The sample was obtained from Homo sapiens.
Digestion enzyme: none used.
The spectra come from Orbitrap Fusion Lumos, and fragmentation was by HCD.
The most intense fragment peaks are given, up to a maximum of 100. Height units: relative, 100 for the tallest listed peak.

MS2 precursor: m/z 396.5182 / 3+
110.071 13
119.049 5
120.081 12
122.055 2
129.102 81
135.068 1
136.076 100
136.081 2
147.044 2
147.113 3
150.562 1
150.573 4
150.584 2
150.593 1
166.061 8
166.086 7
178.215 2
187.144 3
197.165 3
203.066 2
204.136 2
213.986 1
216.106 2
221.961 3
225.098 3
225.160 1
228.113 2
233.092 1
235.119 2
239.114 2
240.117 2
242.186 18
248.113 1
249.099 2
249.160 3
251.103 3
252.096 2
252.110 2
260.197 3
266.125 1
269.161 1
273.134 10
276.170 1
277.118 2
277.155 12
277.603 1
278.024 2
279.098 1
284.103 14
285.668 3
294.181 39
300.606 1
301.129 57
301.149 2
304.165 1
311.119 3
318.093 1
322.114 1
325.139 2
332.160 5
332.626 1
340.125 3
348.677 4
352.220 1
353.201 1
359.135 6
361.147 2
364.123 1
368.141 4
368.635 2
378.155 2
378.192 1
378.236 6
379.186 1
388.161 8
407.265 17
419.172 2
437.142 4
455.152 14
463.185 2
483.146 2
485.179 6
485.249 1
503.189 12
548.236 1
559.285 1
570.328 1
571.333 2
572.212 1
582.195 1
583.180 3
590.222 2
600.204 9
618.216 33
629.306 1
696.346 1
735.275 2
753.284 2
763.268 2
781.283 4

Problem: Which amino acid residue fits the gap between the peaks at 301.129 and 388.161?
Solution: The gap equals 87.032 and corresponds to serine (S), which has a residue mass of 87.032.

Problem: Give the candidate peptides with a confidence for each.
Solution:
1. YHSDDYIKF (prob. 0.99)

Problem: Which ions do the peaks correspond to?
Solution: 166.086 (y1 +F), 294.181 (y2 +K), 407.265 (y3 +I), 204.136 (y3++), 570.328 (y4 +Y), 285.668 (y4++), 301.129 (b2 +YH), 388.161 (b3 +S), 503.189 (b4 +D), 252.096 (b4++), 618.216 (b5 +D), 781.283 (b6 +Y), 276.170 (y2-H2O), 277.155 (y2-NH3), 485.179 (b4-H2O), 600.204 (b5-H2O), 300.606 (b5-H2O++), 763.268 (b6-H2O), 273.134 (a2), 590.222 (a5), 753.284 (a6), 203.066 (int SD), 225.098 (int HS), 242.186 (int IK), 251.103 (int DY-CO), 279.098 (int DY), 318.093 (int SDD), 322.114 (int HSD-H2O), 340.125 (int HSD), 455.152 (int HSDD), 110.071 (immonium H), 120.081 (immonium F), 136.076 (immonium Y)

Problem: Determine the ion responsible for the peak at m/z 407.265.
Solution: That peak, m/z 407.265, is y3: the last 3 residues (IKF), charge 1+.